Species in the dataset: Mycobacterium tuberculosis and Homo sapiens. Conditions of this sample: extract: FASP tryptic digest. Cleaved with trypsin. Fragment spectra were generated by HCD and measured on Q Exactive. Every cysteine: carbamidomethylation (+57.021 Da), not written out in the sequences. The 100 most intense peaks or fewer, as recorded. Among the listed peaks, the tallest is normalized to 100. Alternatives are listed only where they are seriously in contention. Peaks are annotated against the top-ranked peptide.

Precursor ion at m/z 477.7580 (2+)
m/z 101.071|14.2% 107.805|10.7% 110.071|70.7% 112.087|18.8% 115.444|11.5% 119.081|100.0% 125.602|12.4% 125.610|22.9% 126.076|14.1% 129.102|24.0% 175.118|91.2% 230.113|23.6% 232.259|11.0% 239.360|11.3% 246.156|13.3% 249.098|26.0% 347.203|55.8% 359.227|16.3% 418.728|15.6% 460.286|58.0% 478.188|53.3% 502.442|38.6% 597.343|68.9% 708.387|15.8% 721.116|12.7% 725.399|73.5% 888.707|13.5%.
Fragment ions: 175.118: y1 | 246.156: y2 | 347.203: y3 | 460.286: y4 | 597.343: y5 | 725.399: y6 | 230.113: b2 | 101.071: immonium Q | 110.071: immonium H | 112.087: immonium R-NH3
First choice: TQQHITAR
ID confidence: 99%
Runners-up: n/a
PTMs: none
Molecular formula: C39H67N15O13
Monoisotopic mass: 953.5043 Da
Bonds covered: 6 of 7
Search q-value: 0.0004
Protein: Cathepsin G (CTSG, P08311)
Location: 85-92
Species: Homo sapiens
Neutral mass: 953.501 Da
Cleavage: one end was not made by the enzyme
Residues the ladder does not order: T1-Q2